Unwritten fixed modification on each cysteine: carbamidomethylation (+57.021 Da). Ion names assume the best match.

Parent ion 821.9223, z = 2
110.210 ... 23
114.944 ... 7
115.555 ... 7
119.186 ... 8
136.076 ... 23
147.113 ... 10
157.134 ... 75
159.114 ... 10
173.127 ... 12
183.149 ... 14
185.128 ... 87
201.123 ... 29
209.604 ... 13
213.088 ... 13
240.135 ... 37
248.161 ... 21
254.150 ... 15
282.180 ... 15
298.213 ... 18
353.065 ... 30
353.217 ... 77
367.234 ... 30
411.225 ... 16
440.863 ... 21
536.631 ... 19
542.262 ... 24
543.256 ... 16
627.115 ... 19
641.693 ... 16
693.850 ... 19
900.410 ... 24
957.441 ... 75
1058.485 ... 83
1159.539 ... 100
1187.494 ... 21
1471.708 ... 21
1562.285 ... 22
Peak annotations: immonium Y at 136.076 | y1 at 147.113 | a2 at 157.134 | LS-CO internal at 173.127 | b2 at 185.128 | LS internal at 201.123 | y2 at 248.161 | b3 at 298.213 | b4-H2O at 367.234 | y3 at 411.225 | y4 at 542.262 | y8 at 900.410 | y9 at 957.441 | y10 at 1058.485 | y11 at 1159.539
ID: ALLSVTTGGTAEMYTK
Posterior probability: 99%
Modifications: none; Molecular formula: C71H119N17O25S; Error: +1.0 ppm; Explained intensity: 59%; Backbone bonds with an ion: 10 of 15; Protein's organism: Homo sapiens

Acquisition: The origin of the sample is Homo sapiens. The fragments were produced by HCD.